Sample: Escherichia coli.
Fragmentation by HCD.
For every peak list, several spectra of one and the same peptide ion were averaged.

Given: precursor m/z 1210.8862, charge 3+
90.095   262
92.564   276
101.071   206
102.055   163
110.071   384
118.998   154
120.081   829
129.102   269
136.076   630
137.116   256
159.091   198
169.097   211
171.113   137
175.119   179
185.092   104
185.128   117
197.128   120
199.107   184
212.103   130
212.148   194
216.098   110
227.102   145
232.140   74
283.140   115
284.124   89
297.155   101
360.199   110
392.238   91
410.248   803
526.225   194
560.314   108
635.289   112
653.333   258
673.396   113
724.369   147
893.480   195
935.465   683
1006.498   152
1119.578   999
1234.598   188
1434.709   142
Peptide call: SPQHNASAFDAN[Deamidated]GFYCSGDLISIDPEGYITVQGR - 0.90
Monoisotopic mass: 3629.6369 Da
Backbone bonds with an ion: 11 of 33
Interpreted peaks: Q immonium 101.07, E immonium 102.06, H immonium 110.07, F immonium 120.08, Y immonium 136.08, y(1) 175.12, b(2) 185.09, PE-28 internal 199.11, PE internal 227.10, y(2) 232.14, PEG internal 284.12, y(3) 360.20, y(5) 560.31, b(6) 635.29, y(6) 673.40, y(8) 893.48, y(10) 1119.58, y(11) 1234.60, y(13) 1434.71